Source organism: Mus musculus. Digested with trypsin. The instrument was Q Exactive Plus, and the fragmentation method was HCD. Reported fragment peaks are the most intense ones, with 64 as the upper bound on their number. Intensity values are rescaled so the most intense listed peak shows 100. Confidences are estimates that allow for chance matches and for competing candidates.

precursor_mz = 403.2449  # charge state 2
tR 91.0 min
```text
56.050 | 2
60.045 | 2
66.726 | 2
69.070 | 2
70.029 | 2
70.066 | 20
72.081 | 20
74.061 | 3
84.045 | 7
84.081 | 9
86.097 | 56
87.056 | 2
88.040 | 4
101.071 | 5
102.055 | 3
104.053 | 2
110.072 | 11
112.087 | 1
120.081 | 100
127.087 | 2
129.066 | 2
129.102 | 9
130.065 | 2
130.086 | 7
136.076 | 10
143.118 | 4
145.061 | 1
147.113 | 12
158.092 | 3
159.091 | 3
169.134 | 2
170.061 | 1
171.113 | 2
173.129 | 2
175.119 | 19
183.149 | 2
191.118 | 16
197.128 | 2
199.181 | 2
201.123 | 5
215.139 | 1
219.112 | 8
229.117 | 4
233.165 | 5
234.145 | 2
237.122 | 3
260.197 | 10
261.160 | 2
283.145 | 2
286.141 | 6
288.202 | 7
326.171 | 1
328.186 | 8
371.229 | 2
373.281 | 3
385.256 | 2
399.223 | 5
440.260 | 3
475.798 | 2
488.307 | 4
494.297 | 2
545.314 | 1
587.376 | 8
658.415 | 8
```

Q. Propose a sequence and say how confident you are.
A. FAVDIIK, 0.99

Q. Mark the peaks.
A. 147.113: y1, 260.197: y2, 373.281: y3, 488.307: y4, 587.376: y5, 658.415: y6, 219.112: b2, 129.102: y1-H2O, 130.086: y1-NH3, 191.118: a2, 143.118: internal AV-CO, 171.113: internal AV, 201.123: internal DI-CO, 229.117: internal DI, 286.141: internal AVD, 328.186: internal VDI, 399.223: internal AVDI, 72.081: imm V, 84.081: imm K-NH3, 86.097: imm L/I, 88.040: imm D, 120.081: imm F

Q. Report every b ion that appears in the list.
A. b2.

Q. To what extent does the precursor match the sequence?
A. theoretical_mz=403.2445; error=+0.9 ppm.

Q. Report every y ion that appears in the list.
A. y1, y2, y3, y4, y5 and y6.